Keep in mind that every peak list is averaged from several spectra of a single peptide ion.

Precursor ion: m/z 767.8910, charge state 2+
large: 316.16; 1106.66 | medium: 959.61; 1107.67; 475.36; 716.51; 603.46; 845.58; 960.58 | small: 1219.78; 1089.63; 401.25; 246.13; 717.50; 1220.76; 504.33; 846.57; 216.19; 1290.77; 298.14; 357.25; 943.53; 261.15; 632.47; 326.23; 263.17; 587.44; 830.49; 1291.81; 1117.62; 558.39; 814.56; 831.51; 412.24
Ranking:
1) DEAIFNEIQSQLK (0.99)
Mods: none
Elemental formula: C67H107N17O24
Matched intensity: 90%
Order not shown by the fragments: D1-E2, S10-K13
Peak labels:
475.36  y4
603.46  y5
716.51  y6
845.58  y7
959.61  y8
1106.66  y9
1219.78  y10
1290.77  y11
316.16  b3
1089.63  y9-17
298.14  b3-18
558.39  b5-18
401.25  a4
717.50  y6 iso1
846.57  y7 iso1
960.58  y8 iso1
1107.67  y9 iso1
1220.76  y10 iso1
1291.81  y11 iso1

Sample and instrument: Organism of origin: Zea mays. Fragmented using HCD. Low-resolution MS/MS; allow 0.5 m/z on fragment masses.